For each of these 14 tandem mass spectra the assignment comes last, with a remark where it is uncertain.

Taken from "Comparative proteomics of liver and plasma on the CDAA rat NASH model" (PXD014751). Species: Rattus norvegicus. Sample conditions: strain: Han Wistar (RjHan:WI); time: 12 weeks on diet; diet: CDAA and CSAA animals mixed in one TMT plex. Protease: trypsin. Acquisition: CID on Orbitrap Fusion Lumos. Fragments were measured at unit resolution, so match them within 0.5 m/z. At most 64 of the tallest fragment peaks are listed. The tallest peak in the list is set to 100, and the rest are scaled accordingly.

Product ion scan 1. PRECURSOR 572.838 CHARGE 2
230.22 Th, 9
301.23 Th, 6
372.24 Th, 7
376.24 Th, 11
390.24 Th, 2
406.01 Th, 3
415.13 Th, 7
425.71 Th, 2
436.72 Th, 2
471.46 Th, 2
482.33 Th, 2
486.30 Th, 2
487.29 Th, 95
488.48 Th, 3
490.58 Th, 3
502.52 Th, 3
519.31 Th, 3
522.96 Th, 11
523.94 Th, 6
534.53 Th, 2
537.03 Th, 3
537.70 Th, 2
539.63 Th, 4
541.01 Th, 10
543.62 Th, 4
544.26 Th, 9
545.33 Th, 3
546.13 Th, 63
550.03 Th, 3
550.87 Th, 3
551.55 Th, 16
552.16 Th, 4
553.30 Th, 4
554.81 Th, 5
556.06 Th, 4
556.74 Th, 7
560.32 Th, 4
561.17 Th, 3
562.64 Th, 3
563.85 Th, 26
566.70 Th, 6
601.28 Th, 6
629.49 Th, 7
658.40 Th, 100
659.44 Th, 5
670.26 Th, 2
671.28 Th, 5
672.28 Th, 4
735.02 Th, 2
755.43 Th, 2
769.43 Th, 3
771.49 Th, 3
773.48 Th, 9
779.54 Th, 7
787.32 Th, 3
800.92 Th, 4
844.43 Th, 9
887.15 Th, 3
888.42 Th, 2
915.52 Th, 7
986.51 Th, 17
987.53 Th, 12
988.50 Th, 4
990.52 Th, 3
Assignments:
y1 +K(+229.16): 376.24
y4 +GPQ: 658.40
y5 +D: 773.48
y6 +A: 844.43
b1 +(+229.16)-A: 301.23
b2 +A: 372.24
b3 +D: 487.29
b4 +G: 544.26
b6 +PQ: 769.43
y2-H2O: 486.30
y5-H2O: 755.43
p-H2O++: 563.85
b3 M+1: 488.48
b4 M+1: 545.33
y4 M+1: 659.44
Shortlist:
1. (+229.16)-AADGPQK(+229.16) | 70%

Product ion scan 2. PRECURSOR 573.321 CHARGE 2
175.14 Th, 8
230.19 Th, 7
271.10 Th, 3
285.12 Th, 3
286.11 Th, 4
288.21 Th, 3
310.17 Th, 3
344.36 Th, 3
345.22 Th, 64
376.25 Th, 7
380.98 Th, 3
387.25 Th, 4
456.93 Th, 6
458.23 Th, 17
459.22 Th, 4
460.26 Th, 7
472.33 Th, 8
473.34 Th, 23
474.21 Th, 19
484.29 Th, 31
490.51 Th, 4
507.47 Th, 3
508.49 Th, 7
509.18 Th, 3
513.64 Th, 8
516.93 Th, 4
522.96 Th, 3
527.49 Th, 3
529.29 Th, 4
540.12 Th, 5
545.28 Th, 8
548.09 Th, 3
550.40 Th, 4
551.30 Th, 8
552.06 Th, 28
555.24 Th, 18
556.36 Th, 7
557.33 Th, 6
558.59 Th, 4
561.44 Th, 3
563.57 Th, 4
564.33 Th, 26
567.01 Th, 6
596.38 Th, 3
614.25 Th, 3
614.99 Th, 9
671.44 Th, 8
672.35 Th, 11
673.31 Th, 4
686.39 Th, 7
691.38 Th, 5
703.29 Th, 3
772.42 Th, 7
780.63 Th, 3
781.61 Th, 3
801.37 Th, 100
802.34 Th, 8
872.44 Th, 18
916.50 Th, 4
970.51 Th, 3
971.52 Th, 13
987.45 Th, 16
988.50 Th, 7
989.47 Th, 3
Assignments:
y1 +R: 175.14
y4 +DAV: 460.26
y6 +VI: 672.35
b2 +(+229.16)-DE: 474.21
b4 +VI: 686.39
b6 +DA: 872.44
b7 +V: 971.52
b3-H2O: 555.24
a3: 545.28
y3 or b1: 345.22
y7 or b5: 801.37
p-H2O++: 564.33
y6 M+1: 673.31
Shortlist:
1. (+229.16)-DEVIDAVR | 60%

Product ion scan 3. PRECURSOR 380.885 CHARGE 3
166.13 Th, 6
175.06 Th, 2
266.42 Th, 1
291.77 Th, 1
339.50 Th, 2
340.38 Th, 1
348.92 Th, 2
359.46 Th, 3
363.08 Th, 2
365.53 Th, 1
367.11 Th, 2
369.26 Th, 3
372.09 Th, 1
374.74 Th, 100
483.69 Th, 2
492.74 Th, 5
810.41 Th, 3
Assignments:
y6: 810.41
b1++ +(+229.16)-T: 166.13
p-H2O+++: 374.74
Shortlist:
1. (+229.16)-TNHDRIR | 60%

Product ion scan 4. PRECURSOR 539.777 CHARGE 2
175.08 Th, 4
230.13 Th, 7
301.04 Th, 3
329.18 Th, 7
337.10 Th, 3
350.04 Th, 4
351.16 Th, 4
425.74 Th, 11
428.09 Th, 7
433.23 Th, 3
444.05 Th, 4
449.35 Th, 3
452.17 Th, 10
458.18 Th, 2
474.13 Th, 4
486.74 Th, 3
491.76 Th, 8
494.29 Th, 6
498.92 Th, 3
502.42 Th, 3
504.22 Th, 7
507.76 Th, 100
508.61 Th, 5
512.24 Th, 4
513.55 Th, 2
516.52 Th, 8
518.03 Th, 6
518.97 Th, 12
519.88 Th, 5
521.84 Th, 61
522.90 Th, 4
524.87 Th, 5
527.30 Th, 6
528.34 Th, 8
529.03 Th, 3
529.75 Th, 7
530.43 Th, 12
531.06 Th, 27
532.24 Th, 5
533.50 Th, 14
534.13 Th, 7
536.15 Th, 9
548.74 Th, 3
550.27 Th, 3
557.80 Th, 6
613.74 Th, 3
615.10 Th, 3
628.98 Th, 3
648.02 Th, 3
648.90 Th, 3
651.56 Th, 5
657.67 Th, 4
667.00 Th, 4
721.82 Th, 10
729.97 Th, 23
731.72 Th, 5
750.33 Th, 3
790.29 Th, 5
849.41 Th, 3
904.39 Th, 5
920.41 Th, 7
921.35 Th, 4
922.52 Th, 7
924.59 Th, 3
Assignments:
y1 +R: 175.08
y4 +GSN: 433.23
b5: 790.29
b6 +N: 904.39
p-H2O++: 531.06
Shortlist:
1. (+42.01)-MK(+229.16)DGSNR | 40%

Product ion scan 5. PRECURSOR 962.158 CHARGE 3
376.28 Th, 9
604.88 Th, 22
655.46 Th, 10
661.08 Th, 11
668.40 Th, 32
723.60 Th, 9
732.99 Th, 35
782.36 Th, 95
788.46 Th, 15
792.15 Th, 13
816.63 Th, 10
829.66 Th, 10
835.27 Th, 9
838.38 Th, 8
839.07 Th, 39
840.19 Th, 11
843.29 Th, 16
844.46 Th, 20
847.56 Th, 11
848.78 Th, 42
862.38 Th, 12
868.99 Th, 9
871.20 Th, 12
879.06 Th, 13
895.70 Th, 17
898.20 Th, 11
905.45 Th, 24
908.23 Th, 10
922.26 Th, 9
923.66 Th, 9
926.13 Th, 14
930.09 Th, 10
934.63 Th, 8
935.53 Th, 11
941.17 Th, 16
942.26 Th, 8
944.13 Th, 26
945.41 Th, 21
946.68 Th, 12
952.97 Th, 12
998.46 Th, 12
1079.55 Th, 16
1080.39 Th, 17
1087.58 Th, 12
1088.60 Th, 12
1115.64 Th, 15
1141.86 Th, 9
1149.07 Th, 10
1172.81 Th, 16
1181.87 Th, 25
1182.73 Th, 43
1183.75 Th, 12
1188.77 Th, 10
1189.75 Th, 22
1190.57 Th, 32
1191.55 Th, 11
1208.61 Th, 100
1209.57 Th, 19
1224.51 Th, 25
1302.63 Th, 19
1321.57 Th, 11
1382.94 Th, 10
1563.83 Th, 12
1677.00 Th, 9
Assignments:
y5: 655.46
y8 +NTQ: 998.46
y10 +PI: 1208.61
y10++: 604.88
y11 +L: 1321.57
b9: 1172.81
b10++ +Y: 668.40
b11++ +E: 732.99
b12 +V: 1563.83
b12++: 782.36
b13 +L: 1677.00
b13++: 839.07
b15++ +PI: 944.13
y10-H2O: 1190.57
b8 or b18++: 1115.64
y10-H2O M+1: 1191.55
y10 M+1: 1209.57
Shortlist:
1. (+229.16)-TIIDNTDLGYEVLPINTQYEGMR | 90%

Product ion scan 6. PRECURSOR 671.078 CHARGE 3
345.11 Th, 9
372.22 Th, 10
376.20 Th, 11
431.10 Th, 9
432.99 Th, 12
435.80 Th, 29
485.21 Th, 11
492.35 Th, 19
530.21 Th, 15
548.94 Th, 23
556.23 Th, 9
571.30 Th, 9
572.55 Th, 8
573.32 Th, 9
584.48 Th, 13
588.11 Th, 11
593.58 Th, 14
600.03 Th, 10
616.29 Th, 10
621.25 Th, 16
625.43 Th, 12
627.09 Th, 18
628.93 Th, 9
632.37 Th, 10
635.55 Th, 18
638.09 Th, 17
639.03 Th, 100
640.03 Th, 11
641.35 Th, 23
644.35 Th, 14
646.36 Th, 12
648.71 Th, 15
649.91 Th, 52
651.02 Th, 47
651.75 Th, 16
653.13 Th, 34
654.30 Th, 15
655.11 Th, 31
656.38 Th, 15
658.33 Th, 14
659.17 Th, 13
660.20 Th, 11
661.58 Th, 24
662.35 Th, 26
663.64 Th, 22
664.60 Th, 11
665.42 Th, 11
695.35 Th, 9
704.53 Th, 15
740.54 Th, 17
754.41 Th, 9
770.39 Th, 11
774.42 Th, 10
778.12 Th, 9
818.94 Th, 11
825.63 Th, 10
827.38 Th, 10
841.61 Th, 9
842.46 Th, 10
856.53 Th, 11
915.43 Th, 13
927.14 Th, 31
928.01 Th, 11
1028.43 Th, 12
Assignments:
y5: 616.29
y8 +ANN: 915.43
y9 +L: 1028.43
b2 +(+229.16)-AK(+229.16): 658.33
b6++: 548.94
b7++ +A: 584.48
y10++ or y13+++: 571.30
b8++ or b2-NH3: 641.35
Shortlist:
1. (+229.16)-AK(+229.16)LVILANNC(+57.02)PALR | 90%

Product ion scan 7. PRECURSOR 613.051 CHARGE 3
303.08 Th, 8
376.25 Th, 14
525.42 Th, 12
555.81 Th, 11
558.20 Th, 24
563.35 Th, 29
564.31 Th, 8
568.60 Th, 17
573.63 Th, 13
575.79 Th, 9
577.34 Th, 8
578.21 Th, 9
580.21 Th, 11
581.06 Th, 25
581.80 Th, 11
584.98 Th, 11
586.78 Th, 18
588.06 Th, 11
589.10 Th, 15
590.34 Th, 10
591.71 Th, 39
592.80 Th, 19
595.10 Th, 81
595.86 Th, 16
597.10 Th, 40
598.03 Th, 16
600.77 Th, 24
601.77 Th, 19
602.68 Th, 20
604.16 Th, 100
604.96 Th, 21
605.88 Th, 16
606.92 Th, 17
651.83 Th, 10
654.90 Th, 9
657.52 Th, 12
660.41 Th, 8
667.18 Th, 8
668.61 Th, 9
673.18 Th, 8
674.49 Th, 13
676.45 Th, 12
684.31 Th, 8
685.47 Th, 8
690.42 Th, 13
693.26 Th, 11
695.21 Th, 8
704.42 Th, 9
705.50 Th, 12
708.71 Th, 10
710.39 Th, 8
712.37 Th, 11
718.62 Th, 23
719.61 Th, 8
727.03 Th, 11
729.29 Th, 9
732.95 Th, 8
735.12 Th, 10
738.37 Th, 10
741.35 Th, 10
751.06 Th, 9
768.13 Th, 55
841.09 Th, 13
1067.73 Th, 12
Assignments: no assignments
Shortlist: not identified

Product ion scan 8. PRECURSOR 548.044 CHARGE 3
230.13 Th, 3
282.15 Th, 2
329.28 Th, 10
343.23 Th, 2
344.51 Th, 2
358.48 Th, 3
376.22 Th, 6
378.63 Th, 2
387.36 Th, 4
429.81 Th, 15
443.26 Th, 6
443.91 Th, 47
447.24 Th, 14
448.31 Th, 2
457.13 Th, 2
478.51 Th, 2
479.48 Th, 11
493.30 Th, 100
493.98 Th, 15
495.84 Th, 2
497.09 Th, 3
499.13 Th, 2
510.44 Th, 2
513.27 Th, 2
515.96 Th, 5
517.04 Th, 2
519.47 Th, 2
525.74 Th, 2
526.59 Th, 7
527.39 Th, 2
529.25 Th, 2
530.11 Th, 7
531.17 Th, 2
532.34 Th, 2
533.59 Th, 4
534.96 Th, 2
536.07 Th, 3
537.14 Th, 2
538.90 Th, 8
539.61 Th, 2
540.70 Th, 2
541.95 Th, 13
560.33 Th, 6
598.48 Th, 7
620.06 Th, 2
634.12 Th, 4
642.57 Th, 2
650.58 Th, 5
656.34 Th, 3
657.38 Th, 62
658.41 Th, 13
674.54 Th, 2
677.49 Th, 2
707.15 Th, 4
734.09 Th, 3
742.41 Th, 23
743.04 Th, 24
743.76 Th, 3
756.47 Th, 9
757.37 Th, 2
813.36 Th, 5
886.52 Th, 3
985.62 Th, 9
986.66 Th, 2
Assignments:
y1 +K(+229.16): 376.22
y5: 756.47
y8++ +SK(+229.16)V: 650.58
b4: 886.52
b4++: 443.91
b5++ +A: 479.48
b8++ +PVI: 634.12
p-H2O+++: 541.95
y5 M+1: 757.37
Shortlist:
1. (+229.16)-LSK(+229.16)VAPVIK(+229.16) | 25%

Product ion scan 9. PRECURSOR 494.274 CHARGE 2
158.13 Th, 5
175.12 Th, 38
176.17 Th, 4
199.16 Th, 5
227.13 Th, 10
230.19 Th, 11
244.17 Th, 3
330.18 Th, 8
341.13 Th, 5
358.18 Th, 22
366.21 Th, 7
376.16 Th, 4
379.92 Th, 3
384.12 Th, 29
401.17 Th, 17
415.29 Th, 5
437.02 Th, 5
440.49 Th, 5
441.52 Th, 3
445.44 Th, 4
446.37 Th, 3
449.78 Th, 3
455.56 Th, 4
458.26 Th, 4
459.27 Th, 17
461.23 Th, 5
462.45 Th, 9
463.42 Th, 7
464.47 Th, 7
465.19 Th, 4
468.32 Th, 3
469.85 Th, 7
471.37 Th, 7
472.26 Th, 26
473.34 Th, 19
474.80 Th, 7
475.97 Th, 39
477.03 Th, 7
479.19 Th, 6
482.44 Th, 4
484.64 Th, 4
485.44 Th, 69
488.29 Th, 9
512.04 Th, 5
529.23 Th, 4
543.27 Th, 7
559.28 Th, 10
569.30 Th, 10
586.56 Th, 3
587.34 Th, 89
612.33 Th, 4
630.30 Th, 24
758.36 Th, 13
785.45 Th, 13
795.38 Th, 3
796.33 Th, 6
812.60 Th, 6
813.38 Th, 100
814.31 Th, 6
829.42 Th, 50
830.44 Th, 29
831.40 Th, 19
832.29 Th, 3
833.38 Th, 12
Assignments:
y1 +R: 175.12
y3 +PE: 401.17
y4 +Q: 529.23
y5 +T: 630.30
b2 +(+229.16)-GA: 358.18
b3 +T: 459.27
b4 +Q: 587.34
b6 +PE: 813.38
y1-NH3: 158.13
y3-NH3: 384.12
y5-H2O: 612.33
b4-H2O: 569.30
b6-H2O: 795.38
b6-NH3: 796.33
a2: 330.18
a4: 559.28
a6: 785.45
p-H2O++: 485.44
b6 M+1: 814.31
Shortlist:
1. (+229.16)-GATQPER | 65%

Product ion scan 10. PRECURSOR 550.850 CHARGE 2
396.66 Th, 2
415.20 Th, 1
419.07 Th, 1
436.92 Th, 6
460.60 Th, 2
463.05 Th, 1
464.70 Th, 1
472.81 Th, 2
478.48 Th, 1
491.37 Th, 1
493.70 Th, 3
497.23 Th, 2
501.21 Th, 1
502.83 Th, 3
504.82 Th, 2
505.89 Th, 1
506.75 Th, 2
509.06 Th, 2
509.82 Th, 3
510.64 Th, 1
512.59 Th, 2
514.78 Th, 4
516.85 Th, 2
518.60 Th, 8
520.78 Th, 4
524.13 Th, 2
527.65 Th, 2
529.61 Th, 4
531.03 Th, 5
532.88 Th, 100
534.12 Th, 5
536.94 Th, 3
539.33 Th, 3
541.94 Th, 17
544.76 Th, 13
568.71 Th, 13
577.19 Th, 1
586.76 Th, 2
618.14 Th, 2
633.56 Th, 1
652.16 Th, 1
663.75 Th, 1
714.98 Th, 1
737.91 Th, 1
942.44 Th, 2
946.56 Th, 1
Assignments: no assignments
Shortlist: unknown

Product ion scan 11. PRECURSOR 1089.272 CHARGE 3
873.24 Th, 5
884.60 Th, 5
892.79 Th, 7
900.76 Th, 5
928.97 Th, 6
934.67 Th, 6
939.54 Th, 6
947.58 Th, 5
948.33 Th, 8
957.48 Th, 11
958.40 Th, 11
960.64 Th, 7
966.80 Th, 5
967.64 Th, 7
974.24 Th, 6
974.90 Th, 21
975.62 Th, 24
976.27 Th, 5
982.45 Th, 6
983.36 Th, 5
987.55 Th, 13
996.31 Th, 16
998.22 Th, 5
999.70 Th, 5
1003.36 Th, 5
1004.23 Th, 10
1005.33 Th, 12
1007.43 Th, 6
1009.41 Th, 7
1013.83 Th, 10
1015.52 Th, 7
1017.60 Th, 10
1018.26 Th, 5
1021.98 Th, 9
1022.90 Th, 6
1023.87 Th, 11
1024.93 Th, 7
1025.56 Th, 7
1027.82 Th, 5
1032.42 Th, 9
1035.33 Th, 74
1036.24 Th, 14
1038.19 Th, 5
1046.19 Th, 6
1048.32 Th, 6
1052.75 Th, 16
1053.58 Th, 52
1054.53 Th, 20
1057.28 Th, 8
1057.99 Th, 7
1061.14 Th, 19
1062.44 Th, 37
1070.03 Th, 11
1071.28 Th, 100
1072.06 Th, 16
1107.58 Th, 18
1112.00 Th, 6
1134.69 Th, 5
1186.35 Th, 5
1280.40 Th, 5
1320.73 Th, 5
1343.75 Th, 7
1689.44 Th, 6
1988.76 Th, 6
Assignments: no assignments
Shortlist: no confident match

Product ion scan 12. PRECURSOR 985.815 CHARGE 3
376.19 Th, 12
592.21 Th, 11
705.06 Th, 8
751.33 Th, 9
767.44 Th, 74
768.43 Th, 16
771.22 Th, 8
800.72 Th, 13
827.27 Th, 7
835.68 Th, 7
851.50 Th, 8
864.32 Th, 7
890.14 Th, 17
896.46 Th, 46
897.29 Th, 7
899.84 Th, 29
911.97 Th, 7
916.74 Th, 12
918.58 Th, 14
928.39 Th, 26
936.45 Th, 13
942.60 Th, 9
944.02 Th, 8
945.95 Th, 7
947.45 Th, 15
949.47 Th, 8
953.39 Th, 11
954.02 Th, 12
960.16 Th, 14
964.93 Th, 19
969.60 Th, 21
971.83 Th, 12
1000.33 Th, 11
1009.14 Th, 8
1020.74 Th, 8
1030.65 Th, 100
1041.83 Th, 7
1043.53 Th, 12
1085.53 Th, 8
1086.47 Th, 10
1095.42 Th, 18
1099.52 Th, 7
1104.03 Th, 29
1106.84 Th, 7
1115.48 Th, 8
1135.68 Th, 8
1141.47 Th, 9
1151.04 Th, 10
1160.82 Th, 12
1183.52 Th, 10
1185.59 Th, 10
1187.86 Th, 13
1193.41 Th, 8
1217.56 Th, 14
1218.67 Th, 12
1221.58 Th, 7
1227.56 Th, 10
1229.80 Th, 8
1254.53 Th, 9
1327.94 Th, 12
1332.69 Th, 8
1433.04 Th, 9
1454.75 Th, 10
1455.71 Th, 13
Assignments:
y1 +K(+229.16): 376.19
y4 +PFM(+15.99): 767.44
y5 +E: 896.46
y6 +F: 1043.53
y10++: 751.33
b6: 936.45
b7 +Y: 1099.52
b8 +Q: 1227.56
b10 +VQ: 1454.75
b13++ +SQE: 899.84
b15++ +NF: 1030.65
b16++ +E: 1095.42
y16++ or b18++: 1217.56
y4 M+1: 768.43
y5 M+1: 897.29
Shortlist:
1. (+42.01)-MNFSGK(+229.16)YQVQSQENFEPFM(+15.99)K(+229.16) | 99%

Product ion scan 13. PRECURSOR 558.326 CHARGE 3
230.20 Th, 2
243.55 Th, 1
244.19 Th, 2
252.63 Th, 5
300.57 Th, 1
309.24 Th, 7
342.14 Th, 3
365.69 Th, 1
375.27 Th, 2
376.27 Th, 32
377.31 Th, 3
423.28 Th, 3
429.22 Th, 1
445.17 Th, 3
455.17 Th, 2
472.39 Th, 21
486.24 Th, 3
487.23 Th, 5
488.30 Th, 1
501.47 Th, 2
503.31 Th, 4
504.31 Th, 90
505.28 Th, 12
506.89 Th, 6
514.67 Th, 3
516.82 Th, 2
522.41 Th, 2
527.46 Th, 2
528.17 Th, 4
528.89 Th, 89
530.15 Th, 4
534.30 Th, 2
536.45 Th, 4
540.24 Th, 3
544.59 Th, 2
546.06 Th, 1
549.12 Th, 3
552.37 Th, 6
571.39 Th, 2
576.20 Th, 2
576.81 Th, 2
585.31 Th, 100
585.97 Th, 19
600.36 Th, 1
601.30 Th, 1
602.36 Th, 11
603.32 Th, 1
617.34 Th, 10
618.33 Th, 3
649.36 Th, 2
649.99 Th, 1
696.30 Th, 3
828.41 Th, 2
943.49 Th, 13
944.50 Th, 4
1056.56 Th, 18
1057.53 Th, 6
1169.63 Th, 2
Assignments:
y1 +K(+229.16): 376.27
y2 +Q: 504.31
y2++: 252.63
y3 +I: 617.34
y3++: 309.24
y5++ +DL: 423.28
y7++ +PE: 536.45
b4: 602.36
b6 +PE: 828.41
b7 +D: 943.49
b7++: 472.39
b8 +L: 1056.56
b8++: 528.89
b9 +I: 1169.63
b9++: 585.31
b10++ +Q: 649.36
y2-H2O: 486.24
p-H2O+++: 552.37
y1 M+1: 377.31
y2 M+1: 505.28
b4 M+1: 603.32
y3 M+1: 618.33
b7 M+1: 944.50
b8 M+1: 1057.53
Shortlist:
1. (+229.16)-AMGLPEDLIQK(+229.16) | 99%

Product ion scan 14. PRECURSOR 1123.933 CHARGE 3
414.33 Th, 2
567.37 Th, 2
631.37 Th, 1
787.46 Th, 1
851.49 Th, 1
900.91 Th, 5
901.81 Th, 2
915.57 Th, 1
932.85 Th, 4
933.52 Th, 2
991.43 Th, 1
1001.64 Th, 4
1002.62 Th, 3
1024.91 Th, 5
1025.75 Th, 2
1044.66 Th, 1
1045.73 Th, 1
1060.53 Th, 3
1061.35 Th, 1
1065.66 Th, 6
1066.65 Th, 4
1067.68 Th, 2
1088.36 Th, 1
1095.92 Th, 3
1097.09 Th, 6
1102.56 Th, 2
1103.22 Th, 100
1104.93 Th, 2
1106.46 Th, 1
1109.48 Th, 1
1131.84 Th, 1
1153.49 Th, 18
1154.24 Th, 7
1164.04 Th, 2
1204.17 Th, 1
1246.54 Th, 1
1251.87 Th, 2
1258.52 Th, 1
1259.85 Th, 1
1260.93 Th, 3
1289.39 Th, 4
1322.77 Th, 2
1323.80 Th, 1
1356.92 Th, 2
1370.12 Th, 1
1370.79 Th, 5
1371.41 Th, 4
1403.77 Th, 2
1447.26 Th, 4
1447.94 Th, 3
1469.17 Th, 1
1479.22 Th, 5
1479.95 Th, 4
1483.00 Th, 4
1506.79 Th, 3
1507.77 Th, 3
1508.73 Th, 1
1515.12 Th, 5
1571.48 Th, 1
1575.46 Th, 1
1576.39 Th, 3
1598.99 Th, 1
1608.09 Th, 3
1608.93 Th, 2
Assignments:
y9: 1065.66
y15++: 932.85
b2 +(+229.16)-IA: 414.33
b12: 1506.79
b15++ +ALK(+229.16): 1024.91
b17++ +AA: 1095.92
b18++ +D: 1153.49
y9 M+1: 1066.65
b12 M+1: 1507.77
Shortlist:
1. (+229.16)-IAPSFAVESMEDALK(+229.16)AADTIGYPVM(+15.99)IR | 90%